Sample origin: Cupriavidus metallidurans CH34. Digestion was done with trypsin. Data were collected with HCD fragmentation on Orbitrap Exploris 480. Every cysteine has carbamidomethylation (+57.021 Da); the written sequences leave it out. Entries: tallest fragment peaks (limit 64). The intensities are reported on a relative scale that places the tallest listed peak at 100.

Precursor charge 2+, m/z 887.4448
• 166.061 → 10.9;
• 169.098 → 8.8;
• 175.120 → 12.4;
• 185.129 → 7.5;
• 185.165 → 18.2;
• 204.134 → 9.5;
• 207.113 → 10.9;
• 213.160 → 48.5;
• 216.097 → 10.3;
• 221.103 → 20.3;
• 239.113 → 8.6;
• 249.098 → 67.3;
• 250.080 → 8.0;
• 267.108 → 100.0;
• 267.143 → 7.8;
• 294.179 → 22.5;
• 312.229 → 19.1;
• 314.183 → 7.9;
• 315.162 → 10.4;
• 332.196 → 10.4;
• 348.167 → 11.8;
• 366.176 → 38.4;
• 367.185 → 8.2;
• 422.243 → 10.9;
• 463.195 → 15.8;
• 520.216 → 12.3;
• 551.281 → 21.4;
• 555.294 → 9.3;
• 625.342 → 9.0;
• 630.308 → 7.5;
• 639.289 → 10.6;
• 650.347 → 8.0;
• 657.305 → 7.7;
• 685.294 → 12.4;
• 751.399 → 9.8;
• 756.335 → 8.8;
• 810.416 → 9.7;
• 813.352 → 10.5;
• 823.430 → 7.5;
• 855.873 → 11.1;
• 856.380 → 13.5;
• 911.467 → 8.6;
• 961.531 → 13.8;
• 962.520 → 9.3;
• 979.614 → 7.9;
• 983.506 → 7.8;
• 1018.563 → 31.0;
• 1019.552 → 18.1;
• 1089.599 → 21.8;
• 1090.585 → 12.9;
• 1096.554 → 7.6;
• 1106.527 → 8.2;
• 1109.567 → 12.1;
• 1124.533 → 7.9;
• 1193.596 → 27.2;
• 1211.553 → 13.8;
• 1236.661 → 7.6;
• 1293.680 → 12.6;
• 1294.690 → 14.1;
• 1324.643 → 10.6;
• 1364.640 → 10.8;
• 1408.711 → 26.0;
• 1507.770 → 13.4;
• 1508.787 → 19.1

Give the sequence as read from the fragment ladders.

The 2+ precursor ion, m/z 887.4448, has neutral mass 1772.875 Da.

The y ions, taken from the C-terminus, build up from water plus a proton (19.018):
y2 294.179: +275.161 = a gap, perhaps F + K
y3 422.243: +128.064 = Q
y4 551.281: +129.038 = E
y5 650.347: +99.066 = V
y6 751.399: +101.052 = T
y8 961.531: +210.132 = a gap, perhaps L/I + P
y9 1018.563: +57.032 = G
y10 1089.599: +71.036 = A
y11 1236.661: +147.062 = F
y12 1293.680: +57.019 = G
y13 1408.711: +115.031 = D
y14 1507.770: +99.059 = V
What is left from the last y ion to MH+: 266.11 = a gap, perhaps E + H

b series, read from the N-terminus, starting from a proton (1.007):
b2 267.108: +266.101 = a gap, perhaps E + H
b3 366.176: +99.068 = V
b(n) 685.294: +319.118 = an unread stretch
b(n) 756.335: +71.041 = A
b(n) 813.352: +57.017 = G
b(n) 1124.533: +311.181 = an unread stretch

That gives {266.101}VDGFAG{210.132}TVEQ{275.161}; these steps do not settle the rest.

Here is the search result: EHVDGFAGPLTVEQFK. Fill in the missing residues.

The gap of 266.101 is EH, calculated 266.102.
The gap of 210.132 is PL, calculated 210.137.
The gap of 275.161 is FK, calculated 275.163.
Whole peptide: calculated 1772.873 Da, measured 1772.875.

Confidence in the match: 99%
Ion assignments: a_2 at 239.113, b_2-H2O at 249.098, b_2 at 267.108, y_2 at 294.179, b_3-H2O at 348.167, b_3 at 366.176, y_3 at 422.243, b_4-H2O at 463.195, b_5-H2O at 520.216, y_4 at 551.281, y_5 at 650.347, b_6 at 685.294, y_6 at 751.399, b_7 at 756.335, b_8 at 813.352, y_8 at 961.531, y_9 at 1018.563, y_10 at 1089.599, b_11-H2O at 1106.527, b_11 at 1124.533, y_11 at 1236.661, y_12 at 1293.680, y_12 M+1 at 1294.690, y_13 at 1408.711, y_14 at 1507.770